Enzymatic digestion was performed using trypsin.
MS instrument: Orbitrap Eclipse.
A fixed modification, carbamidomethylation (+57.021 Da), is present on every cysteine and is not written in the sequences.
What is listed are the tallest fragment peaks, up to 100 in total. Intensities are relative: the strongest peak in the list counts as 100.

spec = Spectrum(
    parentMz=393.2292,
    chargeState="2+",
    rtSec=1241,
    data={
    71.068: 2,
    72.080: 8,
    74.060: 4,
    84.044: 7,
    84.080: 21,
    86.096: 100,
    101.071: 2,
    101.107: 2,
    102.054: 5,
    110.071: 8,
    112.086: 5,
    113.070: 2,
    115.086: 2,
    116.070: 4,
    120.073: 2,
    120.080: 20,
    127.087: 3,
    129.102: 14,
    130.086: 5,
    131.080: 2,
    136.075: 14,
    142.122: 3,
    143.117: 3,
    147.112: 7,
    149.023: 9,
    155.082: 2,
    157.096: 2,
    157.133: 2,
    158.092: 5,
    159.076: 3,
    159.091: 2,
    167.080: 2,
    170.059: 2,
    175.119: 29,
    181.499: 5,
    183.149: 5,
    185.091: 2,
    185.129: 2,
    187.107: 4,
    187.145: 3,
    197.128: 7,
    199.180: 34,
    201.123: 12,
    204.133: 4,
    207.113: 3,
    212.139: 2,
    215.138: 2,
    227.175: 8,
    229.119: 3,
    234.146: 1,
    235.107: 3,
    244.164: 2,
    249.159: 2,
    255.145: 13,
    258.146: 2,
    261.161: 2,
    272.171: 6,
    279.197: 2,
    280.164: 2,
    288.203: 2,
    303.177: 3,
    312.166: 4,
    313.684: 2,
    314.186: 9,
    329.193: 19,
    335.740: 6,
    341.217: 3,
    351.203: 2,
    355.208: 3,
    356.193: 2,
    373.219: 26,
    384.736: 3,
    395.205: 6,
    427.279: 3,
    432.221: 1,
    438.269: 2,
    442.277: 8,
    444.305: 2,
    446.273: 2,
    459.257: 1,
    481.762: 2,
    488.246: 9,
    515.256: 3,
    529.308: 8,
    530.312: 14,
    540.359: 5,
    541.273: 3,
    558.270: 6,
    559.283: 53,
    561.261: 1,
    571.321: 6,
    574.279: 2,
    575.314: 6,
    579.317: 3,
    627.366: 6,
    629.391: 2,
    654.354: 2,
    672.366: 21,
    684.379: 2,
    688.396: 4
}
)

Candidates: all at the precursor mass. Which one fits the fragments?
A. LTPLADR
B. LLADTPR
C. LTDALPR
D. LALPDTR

Answer: B (LLADTPR). Totals of matched b and y ions: 4 for A, 7 for B, 5 for C and 4 for D.

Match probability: 99%
Explained peaks:
86.096,imm. L/I
559.283,y5
199.180,a2
175.119,y1
373.219,y3
672.366,y6
255.145,y2-NH3
488.246,y4
227.175,b2
272.171,y2
112.086,imm. R-NH3
158.092,y1-NH3
74.060,imm. T
355.208,y3-H2O
541.273,y5-H2O
157.133,internal LA-CO
185.129,internal LA
356.193,y3-NH3
654.354,y6-H2O